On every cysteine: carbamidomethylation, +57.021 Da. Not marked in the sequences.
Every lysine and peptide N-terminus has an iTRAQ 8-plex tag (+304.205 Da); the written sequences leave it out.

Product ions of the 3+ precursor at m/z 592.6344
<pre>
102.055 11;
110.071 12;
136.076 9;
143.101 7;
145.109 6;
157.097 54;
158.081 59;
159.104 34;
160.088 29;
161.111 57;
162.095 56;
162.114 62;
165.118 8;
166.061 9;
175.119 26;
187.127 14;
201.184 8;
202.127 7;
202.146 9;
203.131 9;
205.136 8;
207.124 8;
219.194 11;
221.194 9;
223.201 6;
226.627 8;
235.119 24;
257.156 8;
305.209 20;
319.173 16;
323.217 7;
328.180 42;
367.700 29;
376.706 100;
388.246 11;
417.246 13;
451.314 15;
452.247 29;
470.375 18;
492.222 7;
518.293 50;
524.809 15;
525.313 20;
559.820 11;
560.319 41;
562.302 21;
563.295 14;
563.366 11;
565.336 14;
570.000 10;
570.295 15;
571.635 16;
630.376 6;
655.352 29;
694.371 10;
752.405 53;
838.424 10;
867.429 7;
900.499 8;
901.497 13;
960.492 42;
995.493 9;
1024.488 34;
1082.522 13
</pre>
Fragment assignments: 175.119 y1 +R, 417.246 y3 +LE, 518.293 y4 +T, 655.352 y5 +H, 328.180 y5^2, 752.405 y6 +P, 376.706 y6^2, 867.429 y7 +D, 995.493 y9 +GA, 1082.522 y10 +S, 452.247 b1 +M(ox), 565.336 b2 +L, 694.371 b3 +Q(deam), 838.424 b5 +SG, 1024.488 b7 +AD, 319.173 y5-H2O^2, 367.700 y6-H2O^2, 630.376 b3-CH4SO, 960.492 b7-CH4SO, 102.055 immonium E, 110.071 immonium H
Top hit: M(ox)LQ(deam)SGADPHTLER - almost certain
Modified residues: oxidation on M1 and deamidation on Q3 | Matched intensity: 41% | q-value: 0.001 | Precursor neutral mass: 1774.881 Da | Stretches of unproven order: L11-E12

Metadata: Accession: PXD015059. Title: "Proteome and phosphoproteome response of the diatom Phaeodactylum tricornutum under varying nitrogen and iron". This sample is of Phaeodactylum tricornutum origin. Experimental condition: material: cells. Enzyme used for proteolysis: trypsin. The data come from LTQ Orbitrap Velos.